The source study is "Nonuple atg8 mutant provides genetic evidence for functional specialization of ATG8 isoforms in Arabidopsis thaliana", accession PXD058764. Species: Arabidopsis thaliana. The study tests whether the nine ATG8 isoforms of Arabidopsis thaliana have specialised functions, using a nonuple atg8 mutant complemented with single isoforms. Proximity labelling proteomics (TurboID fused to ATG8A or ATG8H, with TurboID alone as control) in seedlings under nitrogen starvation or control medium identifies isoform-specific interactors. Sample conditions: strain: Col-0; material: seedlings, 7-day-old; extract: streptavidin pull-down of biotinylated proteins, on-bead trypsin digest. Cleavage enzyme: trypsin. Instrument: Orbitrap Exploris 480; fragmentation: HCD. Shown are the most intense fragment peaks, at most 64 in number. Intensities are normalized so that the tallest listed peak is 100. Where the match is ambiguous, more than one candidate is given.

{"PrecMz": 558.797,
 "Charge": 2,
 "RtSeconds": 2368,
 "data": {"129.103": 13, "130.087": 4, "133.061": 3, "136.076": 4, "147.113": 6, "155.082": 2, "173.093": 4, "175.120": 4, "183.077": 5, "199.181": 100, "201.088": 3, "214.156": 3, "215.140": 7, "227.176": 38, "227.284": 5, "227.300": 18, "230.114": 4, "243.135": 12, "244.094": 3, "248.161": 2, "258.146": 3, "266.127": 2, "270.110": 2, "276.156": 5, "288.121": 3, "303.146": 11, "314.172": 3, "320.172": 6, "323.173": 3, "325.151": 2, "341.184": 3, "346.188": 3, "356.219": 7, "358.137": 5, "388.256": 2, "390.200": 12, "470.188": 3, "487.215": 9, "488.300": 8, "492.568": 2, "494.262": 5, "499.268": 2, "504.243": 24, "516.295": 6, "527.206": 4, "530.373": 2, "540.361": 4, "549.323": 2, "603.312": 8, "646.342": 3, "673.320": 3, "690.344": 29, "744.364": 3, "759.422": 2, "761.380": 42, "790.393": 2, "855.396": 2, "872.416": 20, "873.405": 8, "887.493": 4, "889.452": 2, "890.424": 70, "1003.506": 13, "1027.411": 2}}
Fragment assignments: 147.113 (y1 +K), 276.156 (y2 +E), 390.200 (y3 +N), 504.243 (y4 +N), 603.312 (y5 +V), 690.344 (y6 +S), 761.380 (y7 +A), 890.424 (y8 +E), 1003.506 (y9 +L), 227.176 (b2 +LL), 356.219 (b3 +E), 129.103 (y1-H2O), 130.087 (y1-NH3), 258.146 (y2-H2O), 487.215 (y4-NH3), 673.320 (y6-NH3), 872.416 (y8-H2O), 873.405 (y8-NH3), 199.181 (a2), 173.093 (internal EA-CO), 183.077 (internal EA-H2O), 201.088 (internal EA), 215.140 (internal LE-CO), 243.135 (internal LE), 244.094 (internal NE), 270.110 (internal EAS-H2O), 288.121 (internal EAS), 314.172 (internal LEA), 358.137 (internal NNE)
Peptide matches:
* LLEASVNNEK [confident]
Monoisotopic mass: 1115.5823 Da
Explained intensity: 77%
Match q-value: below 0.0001
Measured neutral mass: 1115.579 Da
Order not fixed by the main ion series: none